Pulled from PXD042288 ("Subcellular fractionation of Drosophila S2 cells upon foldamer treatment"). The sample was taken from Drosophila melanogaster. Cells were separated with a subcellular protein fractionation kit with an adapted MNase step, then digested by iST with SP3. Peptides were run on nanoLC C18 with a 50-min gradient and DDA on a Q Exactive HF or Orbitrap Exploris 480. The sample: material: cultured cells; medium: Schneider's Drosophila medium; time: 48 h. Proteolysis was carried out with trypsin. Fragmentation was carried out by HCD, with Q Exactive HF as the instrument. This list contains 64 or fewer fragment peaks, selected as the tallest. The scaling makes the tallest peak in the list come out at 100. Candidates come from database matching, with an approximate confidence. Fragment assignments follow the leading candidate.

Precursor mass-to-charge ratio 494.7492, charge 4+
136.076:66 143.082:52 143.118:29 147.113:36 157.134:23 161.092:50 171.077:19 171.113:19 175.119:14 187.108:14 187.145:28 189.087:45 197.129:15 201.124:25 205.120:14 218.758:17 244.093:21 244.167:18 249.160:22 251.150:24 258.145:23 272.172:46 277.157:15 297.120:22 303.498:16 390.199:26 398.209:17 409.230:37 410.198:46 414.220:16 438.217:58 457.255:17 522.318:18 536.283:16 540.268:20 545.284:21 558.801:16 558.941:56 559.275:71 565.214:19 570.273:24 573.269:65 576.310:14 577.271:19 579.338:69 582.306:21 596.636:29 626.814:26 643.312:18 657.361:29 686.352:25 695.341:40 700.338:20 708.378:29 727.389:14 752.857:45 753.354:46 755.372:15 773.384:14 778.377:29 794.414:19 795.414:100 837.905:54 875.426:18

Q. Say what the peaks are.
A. 136.076 is imm Y | 147.113 is y1 | 161.092 is a2 | 171.077 is b2-H2O | 189.087 is b2 | 258.145 is y2-H2O | 390.199 is y3 | 558.941 is y14^3 | 559.275 is y5-NH3 | 570.273 is y9^2 | 596.636 is y15^3 | 626.814 is y10^2 | 695.341 is y11^2 | 752.857 is y12^2 | 753.354 is y12^2+i | 837.905 is y14^2

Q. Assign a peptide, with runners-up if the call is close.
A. STLGLDHIDREYSVNEK (99%)

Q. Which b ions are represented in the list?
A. b2.

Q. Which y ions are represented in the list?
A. y1, y3, y9, y10, y11, y12, y14 and y15.